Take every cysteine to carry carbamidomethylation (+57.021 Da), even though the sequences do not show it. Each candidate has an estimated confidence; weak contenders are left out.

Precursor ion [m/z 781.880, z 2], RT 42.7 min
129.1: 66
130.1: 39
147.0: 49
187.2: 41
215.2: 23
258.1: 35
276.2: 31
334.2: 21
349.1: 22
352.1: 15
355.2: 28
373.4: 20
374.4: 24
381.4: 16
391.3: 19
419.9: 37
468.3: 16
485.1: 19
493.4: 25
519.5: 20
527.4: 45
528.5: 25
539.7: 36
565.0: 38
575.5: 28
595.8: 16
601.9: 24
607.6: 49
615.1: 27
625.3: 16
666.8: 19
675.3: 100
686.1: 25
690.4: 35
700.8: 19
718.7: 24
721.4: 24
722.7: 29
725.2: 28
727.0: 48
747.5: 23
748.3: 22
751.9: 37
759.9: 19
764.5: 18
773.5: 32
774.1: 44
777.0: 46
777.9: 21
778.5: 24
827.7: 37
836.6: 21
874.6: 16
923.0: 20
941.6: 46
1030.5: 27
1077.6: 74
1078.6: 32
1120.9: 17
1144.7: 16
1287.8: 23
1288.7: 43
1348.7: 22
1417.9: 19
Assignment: TLTGLHYSPAMDEK, high, 99%
Modifications: none
Formula: C68H107N17O23S
Calculated mass: 1561.7446 Da
Explained intensity: 28%
Source protein: Aa3-type cytochrome c oxidase subunit IV (BK022_05950, A0A1S1P851)
Residues: 6-19
Species: Methylorubrum extorquens
Order not fixed by the main ion series: T1-L2, T3-G4, H6-S8, P9-M11
Peak assignments:
y(1)-H2O	129.1
y(1)	147.0
a(2)	187.2
b(2)	215.2
y(2)	276.2
b(4)-H2O	355.2
b(4)	373.4
y(3)	391.3
b(5)-H2O	468.3
y(9)^2+	539.7
y(10)^2+	595.8
y(6)	690.4
y(9)	1077.6
y(9) M+1	1078.6
b(12)	1287.8
y(12)	1348.7

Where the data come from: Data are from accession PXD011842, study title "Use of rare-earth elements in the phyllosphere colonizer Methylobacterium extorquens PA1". The sample material stems from Methylorubrum extorquens PA1. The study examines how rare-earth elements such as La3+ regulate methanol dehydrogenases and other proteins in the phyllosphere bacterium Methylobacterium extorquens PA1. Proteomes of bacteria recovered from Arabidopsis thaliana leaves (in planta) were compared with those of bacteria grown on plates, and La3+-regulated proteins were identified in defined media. Sample conditions: strain: PA1; material: bacterial cells. The protease here was trypsin. For these measurements the instrument was Orbitrap Fusion and fragmentation was done by HCD. The fragment scans are low resolution (about ±0.5 m/z).